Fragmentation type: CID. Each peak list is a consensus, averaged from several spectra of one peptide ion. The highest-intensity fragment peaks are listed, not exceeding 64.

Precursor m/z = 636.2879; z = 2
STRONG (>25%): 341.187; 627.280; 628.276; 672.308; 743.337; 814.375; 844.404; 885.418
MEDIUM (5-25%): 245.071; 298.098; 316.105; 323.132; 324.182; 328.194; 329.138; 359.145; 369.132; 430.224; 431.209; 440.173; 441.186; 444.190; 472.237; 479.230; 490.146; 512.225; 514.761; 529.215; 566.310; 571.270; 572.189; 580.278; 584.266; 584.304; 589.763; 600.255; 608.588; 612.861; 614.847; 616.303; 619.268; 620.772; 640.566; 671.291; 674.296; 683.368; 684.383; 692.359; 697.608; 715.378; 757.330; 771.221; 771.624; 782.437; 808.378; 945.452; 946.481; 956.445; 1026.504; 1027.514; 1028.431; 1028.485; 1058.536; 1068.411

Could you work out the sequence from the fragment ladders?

Converting the precursor at m/z 636.2879 (2+) to neutral mass gives 1270.561 Da.

From the C-terminus, the y series, with water plus one proton (19.018) as its origin:
y ion 341.187: +322.169 = an open gap
y ion 472.237: +131.050 = M
y ion 672.308: +200.071 = perhaps A + E, or C + P (order unknown)
y ion 743.337: +71.029 = A
y ion 814.375: +71.038 = A
y ion 885.418: +71.043 = A
y ion 956.445: +71.027 = A
MH+ - last y ion: 315.12 = perhaps E + W (order unknown)

b ions in order from the N-terminus, measured from a proton (1.007):
b2 245.071: +244.064 = perhaps D + E (order unknown)
b3 316.105: +71.034 = A
b ion 529.215: +213.110 = perhaps G + R, or N + V (order unknown)
b ion 600.255: +71.040 = A
b ion 671.291: +71.036 = A

From b 671.291, y 472.237 and the neutral mass: 129.05 = E

From these steps alone: [gap 244.064]AAAAAAEM[gap 322.169].

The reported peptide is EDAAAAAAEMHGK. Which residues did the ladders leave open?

The gap of 244.064 is ED, calculated 244.070.
The gap of 322.169 is HGK, calculated 322.175.
The peptide's calculated mass is 1270.561 Da.

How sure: 99%
Matched peaks:
* 341.187 = y3
* 472.237 = y4
* 672.308 = y6
* 743.337 = y7
* 814.375 = y8
* 885.418 = y9
* 956.445 = y10
* 1027.514 = y11
* 245.071 = b2
* 316.105 = b3
* 529.215 = b6
* 600.255 = b7
* 671.291 = b8
* 1068.411 = b11
* 298.098 = b3-H2O
* 369.132 = b4-H2O
* 440.173 = b5-H2O
* 627.280 = precursor-H2O^2
* 329.138 = int DAAA